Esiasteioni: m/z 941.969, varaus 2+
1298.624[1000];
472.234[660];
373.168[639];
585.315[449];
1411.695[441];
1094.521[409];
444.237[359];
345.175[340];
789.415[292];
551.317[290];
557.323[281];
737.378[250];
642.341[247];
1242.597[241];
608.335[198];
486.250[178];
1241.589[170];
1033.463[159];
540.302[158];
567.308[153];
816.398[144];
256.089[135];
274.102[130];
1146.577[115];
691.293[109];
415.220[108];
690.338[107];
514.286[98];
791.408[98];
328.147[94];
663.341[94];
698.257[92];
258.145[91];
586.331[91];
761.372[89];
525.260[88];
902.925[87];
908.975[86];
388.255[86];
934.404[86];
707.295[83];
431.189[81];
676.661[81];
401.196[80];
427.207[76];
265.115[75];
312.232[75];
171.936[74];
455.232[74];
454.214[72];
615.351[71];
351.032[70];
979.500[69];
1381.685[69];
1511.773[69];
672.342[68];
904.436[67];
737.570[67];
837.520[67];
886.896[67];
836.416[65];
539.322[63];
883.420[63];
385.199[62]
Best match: ASDVVLGFDELEGYLQK - firm, 99%
Mods: none
Calculated mass: 1881.9360 Da
Explained intensity: 65%
Taxon: Bos taurus
Residues whose order the peaks leave open: A1-D3, L15-K17
Assignments:
- 256.089: b3-H2O
- 258.145: y2-NH3
- 274.102: b3
- 345.175: a4
- 373.168: b4
- 388.255: y3
- 472.234: b5
- 551.317: y4
- 557.323: a6
- 567.308: b6-H2O
- 585.315: b6
- 608.335: y5
- 642.341: b7
- 737.378: y6
- 789.415: b8
- 904.436: b9
- 979.500: y8
- 1033.463: b10
- 1094.521: y9
- 1146.577: b11
- 1241.589: y10
- 1242.597: y10 M+1
- 1298.624: y11
- 1411.695: y12

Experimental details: The sample derives from Bos taurus. Sample conditions: strain: Holstein (donor dams); material: pooled embryos; setting: developed in vivo; time: blastocyst. Protease for the digest: trypsin. Instrument | timsTOF Pro.